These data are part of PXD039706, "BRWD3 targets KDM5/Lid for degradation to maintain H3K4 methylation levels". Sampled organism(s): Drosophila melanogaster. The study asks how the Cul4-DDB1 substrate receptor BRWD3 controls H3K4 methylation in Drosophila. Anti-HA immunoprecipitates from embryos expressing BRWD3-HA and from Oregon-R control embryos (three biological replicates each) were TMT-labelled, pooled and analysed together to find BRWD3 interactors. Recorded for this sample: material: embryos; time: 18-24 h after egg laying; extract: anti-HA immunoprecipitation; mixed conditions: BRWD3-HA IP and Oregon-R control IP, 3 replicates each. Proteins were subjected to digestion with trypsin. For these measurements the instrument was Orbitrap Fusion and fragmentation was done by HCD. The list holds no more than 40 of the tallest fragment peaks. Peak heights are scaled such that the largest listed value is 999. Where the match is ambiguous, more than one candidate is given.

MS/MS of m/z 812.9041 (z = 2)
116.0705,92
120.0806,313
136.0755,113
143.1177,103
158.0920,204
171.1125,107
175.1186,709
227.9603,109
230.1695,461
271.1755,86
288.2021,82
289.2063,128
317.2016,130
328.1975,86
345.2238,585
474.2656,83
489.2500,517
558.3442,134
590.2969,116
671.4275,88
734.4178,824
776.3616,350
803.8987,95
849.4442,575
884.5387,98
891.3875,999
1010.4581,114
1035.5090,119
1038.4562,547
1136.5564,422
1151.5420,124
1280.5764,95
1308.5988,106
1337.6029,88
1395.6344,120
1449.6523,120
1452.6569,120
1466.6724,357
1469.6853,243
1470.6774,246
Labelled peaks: imm F = 120.0806; internal-GL-CO = 143.1177; y1-NH3 = 158.0920; internal-GL = 171.1125; y1 = 175.1186; tag ion = 230.1695; y2-NH3 = 271.1755; y2 = 288.2021; a1 = 289.2063; b1 = 317.2016; y3-NH3 = 328.1975; y3 = 345.2238; y4 = 474.2656; b3 = 489.2500; b4 = 590.2969; y6 = 734.4178; b6 = 776.3616; p-H2O^2 = 803.8987; y7 = 849.4442; b7 = 891.3875; a8 = 1010.4581; y9 = 1035.5090; b8 = 1038.4562; y10 = 1136.5564; b9 = 1151.5420; b10 = 1280.5764; y12 = 1308.5988; b11 = 1337.6029
Sequence: (+229.16)-SGDTADDFIEGLR [0.99]
Formula: C66[13C]4H110N17[15N]O26; Theoretical neutral mass: 1623.7943 Da; Explained intensity: 82%; Cleavages seen: 10 of 12; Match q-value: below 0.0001; From protein: Myosin-2 essential light chain (Mlc-c, P54357); Species: Drosophila melanogaster; Order not shown by the fragments: G2-D3, A5-D6